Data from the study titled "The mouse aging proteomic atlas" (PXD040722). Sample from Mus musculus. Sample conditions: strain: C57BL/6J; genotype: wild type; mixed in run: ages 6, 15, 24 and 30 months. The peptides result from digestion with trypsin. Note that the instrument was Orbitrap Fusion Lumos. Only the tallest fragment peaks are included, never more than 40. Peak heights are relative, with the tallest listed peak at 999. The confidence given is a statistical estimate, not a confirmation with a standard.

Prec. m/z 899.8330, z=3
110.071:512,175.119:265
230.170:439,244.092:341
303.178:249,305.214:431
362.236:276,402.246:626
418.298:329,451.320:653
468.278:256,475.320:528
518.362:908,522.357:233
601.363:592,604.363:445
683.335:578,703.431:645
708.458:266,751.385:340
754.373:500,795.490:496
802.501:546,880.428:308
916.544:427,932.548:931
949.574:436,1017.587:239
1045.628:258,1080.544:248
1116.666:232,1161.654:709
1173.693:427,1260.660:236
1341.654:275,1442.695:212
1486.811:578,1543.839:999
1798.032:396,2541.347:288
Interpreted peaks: {"imm H": 110.071, "y(1)": 175.119, "cleaved tag": 305.214, "y(3)": 402.246, "b(1)": 418.298, "b(2)": 475.320, "b(3)": 604.363, "b(4)": 703.431, "b(5)": 802.501, "b(6)": 916.544, "y(5)-17": 932.548, "y(5)": 949.574, "b(7)": 1017.587, "y(7)": 1161.654, "y(10)": 1486.811, "y(11)": 1543.839}
Putative peptide: (tmtpro)-LGEVVNTHGPVEPDK(tmtpro)DNIR, probability 0.99
Elemental formula: C105[13C]14H195N29[15N]4O37 | Precursor mass error: +1.1 ppm | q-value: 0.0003 | Taxon: Mus musculus | Precursor neutral mass: 2696.477 Da | Stretches of unproven order: P10-E12, P13-D14, K15-D16, N17-I18